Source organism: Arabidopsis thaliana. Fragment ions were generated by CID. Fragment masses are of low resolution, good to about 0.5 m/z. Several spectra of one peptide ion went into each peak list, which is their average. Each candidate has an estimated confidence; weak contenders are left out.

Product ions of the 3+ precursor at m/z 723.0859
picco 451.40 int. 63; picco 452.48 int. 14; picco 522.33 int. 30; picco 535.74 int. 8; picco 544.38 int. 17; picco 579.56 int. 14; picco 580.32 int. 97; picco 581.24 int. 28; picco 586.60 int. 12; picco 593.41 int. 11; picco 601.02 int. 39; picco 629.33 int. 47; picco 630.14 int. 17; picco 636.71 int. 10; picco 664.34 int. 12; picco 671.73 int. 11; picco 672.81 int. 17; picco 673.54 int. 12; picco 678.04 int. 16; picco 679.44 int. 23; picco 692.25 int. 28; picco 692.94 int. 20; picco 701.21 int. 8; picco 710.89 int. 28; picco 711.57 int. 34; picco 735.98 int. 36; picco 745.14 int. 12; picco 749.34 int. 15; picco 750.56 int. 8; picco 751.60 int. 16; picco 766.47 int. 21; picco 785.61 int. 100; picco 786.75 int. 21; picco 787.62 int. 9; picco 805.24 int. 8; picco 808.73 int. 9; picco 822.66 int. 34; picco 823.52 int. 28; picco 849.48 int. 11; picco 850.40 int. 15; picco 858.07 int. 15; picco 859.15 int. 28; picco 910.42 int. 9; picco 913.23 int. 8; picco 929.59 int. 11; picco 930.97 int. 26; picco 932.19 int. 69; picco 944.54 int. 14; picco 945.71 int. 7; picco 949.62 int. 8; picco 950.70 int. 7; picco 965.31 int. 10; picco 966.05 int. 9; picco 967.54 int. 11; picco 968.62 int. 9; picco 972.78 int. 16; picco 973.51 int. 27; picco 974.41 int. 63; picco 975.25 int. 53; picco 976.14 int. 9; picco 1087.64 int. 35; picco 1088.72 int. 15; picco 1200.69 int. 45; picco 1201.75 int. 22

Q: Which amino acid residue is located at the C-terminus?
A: Lysine (K)

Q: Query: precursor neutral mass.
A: With 1.00728 as the proton mass, (m/z − 1.00728) × 3 = 2166.236 Da.

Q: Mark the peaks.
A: {"451.40": "y1 +K[+304.2054]", "580.32": "y2 +E", "679.44": "y3 +V", "766.47": "y4 +S", "823.52": "y5 +G", "910.42": "y6 +S", "967.54": "y7 +G", "1087.64": "b7", "544.38": "b7 2+", "1200.69": "b8 +I", "601.02": "b8 2+", "629.33": "b9 2+ +G", "672.81": "b10 2+ +S", "745.14": "b12 2+ +GS", "859.15": "b14 2+ +VE", "735.98": "b12-H2O 2+", "785.61": "b13-H2O 2+", "452.48": "y1 M+1", "581.24": "y2 M+1", "1088.72": "b7 M+1", "1201.75": "b8 M+1"}

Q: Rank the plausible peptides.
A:
  [+304.2054]-IQELEGLIGSGSVEK[+304.2054] (secure, 99%)

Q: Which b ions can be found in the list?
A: b7, b8, b9, b10, b12 and b14.